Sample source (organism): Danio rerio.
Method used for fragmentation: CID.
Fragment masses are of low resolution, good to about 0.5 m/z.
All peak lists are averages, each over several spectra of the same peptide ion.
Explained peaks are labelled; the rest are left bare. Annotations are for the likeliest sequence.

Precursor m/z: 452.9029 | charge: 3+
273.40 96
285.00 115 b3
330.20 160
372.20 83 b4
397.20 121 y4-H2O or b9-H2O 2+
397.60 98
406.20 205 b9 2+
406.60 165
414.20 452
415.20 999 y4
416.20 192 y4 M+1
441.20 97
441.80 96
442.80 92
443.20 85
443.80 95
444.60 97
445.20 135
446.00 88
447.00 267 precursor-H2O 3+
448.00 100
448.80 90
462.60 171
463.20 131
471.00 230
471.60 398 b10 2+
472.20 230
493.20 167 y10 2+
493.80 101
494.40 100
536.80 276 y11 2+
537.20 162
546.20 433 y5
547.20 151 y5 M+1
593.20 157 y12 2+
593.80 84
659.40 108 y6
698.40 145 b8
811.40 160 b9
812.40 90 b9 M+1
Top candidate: GNLSSPAAIMGNPK, probable
Molecular formula: C57H97N17O19S
Explained intensity: 56%
Bond coverage: 6 of 13
Stretches of unproven order: G1-N2, S5-A8, G11-K14